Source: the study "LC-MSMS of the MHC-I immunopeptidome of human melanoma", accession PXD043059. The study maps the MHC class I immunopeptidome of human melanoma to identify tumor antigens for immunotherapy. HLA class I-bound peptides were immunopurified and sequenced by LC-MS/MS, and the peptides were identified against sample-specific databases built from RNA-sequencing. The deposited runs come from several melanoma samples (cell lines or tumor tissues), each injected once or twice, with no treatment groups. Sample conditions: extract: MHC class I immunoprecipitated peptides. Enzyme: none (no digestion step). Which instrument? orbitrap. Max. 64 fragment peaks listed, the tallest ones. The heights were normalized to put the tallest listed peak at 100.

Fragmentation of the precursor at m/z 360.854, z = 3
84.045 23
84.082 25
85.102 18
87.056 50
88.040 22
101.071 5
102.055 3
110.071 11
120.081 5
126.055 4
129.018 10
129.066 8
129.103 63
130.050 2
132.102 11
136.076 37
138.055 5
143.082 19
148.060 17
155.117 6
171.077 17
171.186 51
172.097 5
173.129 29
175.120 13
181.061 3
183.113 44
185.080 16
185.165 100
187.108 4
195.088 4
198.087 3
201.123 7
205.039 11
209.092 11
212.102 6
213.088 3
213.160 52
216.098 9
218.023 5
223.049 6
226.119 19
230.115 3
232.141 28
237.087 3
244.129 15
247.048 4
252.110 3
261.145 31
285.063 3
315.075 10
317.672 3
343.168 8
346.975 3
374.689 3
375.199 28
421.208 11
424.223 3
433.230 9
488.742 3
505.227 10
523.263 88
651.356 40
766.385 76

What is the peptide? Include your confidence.
NTVDKYQGR (prob. 0.99)

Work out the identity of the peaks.
84.045: imm Q-NH3 | 84.082: imm K-NH3 | 87.056: a1 | 88.040: imm D | 101.071: imm Q | 136.076: imm Y | 175.120: y1 | 198.087: b2-H2O | 216.098: b2 | 232.141: y2 | 317.672: y5-NH3²⁺ | 374.689: y6-H2O²⁺ | 424.223: y7-H2O²⁺ | 433.230: y7²⁺ | 523.263: y4 | 651.356: y5 | 766.385: y6

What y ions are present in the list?
y1, y2, y4, y5, y6 and y7.